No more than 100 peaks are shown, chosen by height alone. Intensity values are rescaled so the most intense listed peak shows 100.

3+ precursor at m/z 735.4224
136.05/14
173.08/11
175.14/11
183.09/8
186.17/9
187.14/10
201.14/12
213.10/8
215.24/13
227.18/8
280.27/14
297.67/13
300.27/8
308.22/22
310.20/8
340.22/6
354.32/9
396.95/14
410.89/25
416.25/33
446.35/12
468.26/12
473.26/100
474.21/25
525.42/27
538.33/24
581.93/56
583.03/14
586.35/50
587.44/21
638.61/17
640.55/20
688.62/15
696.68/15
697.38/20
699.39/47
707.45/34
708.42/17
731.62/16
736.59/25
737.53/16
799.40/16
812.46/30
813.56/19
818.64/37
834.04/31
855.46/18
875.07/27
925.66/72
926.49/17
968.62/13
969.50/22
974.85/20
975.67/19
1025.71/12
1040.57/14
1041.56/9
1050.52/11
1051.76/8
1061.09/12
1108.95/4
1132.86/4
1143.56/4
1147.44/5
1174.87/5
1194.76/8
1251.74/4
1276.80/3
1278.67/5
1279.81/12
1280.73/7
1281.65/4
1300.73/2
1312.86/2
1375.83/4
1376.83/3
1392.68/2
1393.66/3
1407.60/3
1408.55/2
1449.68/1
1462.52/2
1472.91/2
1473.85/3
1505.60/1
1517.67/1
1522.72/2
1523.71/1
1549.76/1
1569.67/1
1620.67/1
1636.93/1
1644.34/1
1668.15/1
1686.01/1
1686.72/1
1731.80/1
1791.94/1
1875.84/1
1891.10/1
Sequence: ETPPLPPPPPAANLLLLGPSGR
Est. probability: 99%
Error: +4.0 ppm
Intensity explained: 43%
Bond coverage: 11 of 21
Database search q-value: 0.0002
Source protein: Neuronal tyrosine-phosphorylated phosphoinositide-3-kinase adapter 1 (Nyap1, Q6PFX7)
Species: Mus musculus
Neutral mass: 2203.245 Da
Residues the ladder does not order: E1-L5, P10-N13, P19-G21
Identified fragments:
473.26 y5
925.66 y9
586.35 y6
699.39 y7
416.25 y4
834.04 y17++
812.46 y8
474.21 y5 iso1
538.33 b5
587.44 y6 iso1
697.38 b14++
640.55 b13++
813.56 y8 iso1
688.62 y14++
1279.81 b13
175.14 y1
213.10 b2-H2O or b4++
310.20 b3-H2O
300.27 a3
1280.73 b13 iso1
1278.67 y13
1251.74 a13
1375.83 y14
1376.83 y14 iso1
1472.91 y15
1392.68 b14

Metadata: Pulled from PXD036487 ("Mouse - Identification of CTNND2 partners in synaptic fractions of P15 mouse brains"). The sample analysed here came from Mus musculus. The sample: strain: Swiss; material: brain synaptic membrane fraction; time: postnatal day 15. Protein digestion was performed with trypsin. MS instrument: Orbitrap Fusion | fragmentation: HCD. Fragments were measured at unit resolution, so match them within 0.5 m/z.